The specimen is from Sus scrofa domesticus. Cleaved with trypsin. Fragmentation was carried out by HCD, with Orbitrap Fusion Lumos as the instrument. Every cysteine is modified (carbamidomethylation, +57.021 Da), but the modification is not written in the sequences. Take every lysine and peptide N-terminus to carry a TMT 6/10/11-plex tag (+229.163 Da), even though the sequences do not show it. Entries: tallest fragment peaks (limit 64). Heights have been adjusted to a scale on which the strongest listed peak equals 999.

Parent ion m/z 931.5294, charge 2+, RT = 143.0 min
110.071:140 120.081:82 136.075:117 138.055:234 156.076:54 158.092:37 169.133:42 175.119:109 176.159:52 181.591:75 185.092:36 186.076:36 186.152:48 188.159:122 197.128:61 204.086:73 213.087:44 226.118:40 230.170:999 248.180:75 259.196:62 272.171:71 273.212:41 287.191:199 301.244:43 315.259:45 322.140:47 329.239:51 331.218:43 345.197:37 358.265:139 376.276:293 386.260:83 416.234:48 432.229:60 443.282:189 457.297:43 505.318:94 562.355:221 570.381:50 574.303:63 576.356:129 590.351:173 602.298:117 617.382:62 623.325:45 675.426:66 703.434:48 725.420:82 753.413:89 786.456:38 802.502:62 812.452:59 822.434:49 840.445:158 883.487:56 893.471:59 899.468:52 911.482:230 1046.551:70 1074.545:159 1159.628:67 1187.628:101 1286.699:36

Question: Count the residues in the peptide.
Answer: Its length is 13 residues.

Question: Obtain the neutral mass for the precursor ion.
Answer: 1861.044 Da [(m/z − 1.00728) × 2].

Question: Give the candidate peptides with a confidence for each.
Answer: GVGFYSAYLVAEK
Estimated confidence: 0.99

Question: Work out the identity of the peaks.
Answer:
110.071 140 ?
120.081 82 imm. F
136.075 117 imm. Y
138.055 234 ?
156.076 54 ?
158.092 37 ?
169.133 42 ?
175.119 109 ?
176.159 52 ?
181.591 75 ?
185.092 36 ?
186.076 36 ?
186.152 48 ?
188.159 122 ?
197.128 61 ?
204.086 73 ?
213.087 44 ?
226.118 40 ?
230.170 999 cleaved tag
248.180 75 ?
259.196 62 a1
272.171 71 ?
273.212 41 ?
287.191 199 b1
301.244 43 ?
315.259 45 ?
322.140 47 YSA internal
329.239 51 ?
331.218 43 ?
345.197 37 ?
358.265 139 a2
376.276 293 y1
386.260 83 b2
416.234 48 ?
432.229 60 ?
443.282 189 b3
457.297 43 ?
505.318 94 y2
562.355 221 a4
570.381 50 ?
574.303 63 ?
576.356 129 y3
590.351 173 b4
602.298 117 ?
617.382 62 ?
623.325 45 ?
675.426 66 y4
703.434 48 ?
725.420 82 a5
753.413 89 b5
786.456 38 ?
802.502 62 ?
812.452 59 a6
822.434 49 b6-18
840.445 158 b6
883.487 56 a7
893.471 59 b7-18
899.468 52 ?
911.482 230 b7
1046.551 70 a8
1074.545 159 b8
1159.628 67 a9
1187.628 101 b9
1286.699 36 b10

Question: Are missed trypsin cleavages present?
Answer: None were missed.

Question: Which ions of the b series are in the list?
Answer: b1, b2, b3, b4, b5, b6, b7, b8, b9 and b10.

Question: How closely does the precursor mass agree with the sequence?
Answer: Compared with the calculated m/z (931.5268), the error amounts to +2.7 ppm.

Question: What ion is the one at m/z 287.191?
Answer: m/z 287.191 is due to b1, that is, the first residue (G), charge 1+.